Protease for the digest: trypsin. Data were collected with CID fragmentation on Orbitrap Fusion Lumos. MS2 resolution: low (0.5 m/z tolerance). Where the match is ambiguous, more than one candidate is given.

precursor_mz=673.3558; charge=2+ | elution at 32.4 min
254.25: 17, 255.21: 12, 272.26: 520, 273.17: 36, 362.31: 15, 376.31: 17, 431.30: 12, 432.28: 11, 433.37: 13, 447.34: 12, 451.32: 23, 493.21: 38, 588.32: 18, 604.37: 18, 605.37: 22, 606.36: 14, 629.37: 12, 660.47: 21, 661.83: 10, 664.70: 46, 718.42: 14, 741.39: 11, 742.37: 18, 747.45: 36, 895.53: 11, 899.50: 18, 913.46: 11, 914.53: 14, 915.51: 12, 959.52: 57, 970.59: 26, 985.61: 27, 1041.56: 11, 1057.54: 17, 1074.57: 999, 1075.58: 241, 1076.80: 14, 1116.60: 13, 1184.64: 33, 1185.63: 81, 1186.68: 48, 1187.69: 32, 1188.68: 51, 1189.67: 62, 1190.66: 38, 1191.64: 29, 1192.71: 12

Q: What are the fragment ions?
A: 272.26 y2 +PR; 660.47 b3 +[+304.2071]-QNL; 747.45 b4 +S; 959.52 b6 +PD; 1074.57 b7 +D; 1075.58 b7+i

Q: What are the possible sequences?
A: {"[+304.2071]-QNLSPDDPR": "fairly high, 95%"}